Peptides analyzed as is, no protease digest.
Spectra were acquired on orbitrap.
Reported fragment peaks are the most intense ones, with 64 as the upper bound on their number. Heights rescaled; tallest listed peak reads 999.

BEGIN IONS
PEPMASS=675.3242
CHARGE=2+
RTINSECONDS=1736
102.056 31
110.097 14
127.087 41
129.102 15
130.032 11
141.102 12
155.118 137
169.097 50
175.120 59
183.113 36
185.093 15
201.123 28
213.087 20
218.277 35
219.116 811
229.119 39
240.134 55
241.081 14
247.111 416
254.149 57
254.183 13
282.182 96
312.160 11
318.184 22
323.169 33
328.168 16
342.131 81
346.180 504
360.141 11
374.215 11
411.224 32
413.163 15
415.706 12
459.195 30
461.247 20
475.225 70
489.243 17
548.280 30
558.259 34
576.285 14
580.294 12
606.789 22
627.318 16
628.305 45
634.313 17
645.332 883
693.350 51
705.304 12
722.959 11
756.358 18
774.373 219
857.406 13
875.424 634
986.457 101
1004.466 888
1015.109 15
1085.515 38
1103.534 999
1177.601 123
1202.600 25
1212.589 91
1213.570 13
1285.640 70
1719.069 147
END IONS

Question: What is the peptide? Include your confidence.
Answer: M(ox)VVETEPSSAQR (99%)

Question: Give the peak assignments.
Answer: imm. E 102.056, y1 175.120, b2-CH4SO 183.113, internal-PS 185.093, internal-VE-CO 201.123, a2 219.116, internal-VE 229.119, b2 247.111, b3-CH4SO 282.182, a3 318.184, y6++ 323.169, b3-H2O 328.168, internal-ETE-H2O 342.131, b3 346.180, internal-ETE 360.141, y3 374.215, b4-CH4SO 411.224, y4 461.247, b4 475.225, y5 548.280, b5-H2O 558.259, y6-H2O 627.318, y6-NH3 628.305, y6 645.332, y7-H2O 756.358, y7 774.373, y8-H2O 857.406, y8 875.424, y9-H2O 986.457, y9 1004.466, y10-H2O 1085.515, y10 1103.534, y11 1202.600

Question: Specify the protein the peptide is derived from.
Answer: Zinc finger protein 343 (ZNF343, Q6P1L6), residues 209 to 220.